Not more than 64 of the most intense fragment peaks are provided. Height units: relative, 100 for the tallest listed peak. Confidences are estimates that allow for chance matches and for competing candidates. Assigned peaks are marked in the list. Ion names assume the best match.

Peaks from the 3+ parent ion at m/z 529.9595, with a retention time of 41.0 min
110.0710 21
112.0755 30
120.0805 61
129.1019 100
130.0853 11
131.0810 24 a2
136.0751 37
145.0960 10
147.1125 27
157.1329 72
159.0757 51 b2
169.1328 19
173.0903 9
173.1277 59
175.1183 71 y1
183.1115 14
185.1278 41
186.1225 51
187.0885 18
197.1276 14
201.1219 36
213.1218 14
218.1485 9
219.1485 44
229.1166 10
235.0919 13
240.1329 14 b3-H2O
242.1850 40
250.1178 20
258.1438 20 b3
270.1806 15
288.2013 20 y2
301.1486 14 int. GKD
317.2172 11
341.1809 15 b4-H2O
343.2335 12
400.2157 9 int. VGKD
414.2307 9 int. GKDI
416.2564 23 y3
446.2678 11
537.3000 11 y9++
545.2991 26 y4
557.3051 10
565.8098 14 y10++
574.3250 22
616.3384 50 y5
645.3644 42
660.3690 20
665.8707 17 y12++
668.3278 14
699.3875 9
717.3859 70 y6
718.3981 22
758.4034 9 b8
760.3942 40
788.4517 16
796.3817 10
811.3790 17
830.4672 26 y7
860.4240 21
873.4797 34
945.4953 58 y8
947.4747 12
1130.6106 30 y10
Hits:
- TGVTVGKDITAEQLR (prob. 99%)
Molecular formula: C67H118N20O24; Calculated mass: 1586.8628 Da; Error: -3.8 ppm; Intensity explained: 34%; Bonds covered: 12 of 14; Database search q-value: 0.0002; Protein: Glutamate synthase [NADPH] small chain (gltD, A0A0K2GGQ9); Measured neutral mass: 1586.857 Da; Order not shown by the fragments: T1-G2, T4-V5

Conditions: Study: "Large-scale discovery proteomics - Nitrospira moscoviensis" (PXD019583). This sample is of Nitrospira moscoviensis origin. Sample conditions: run type: fraction series; strain: M-1; genome: NZ_CP011801.1; material: cells; medium: NOB mineral salts medium with nitrite; setting: membrane bioreactor, steady state; extract: soluble protein fraction, high pH reversed-phase fractionated; fraction: high pH fraction 3. Enzyme: trypsin. Note that the instrument was Q Exactive.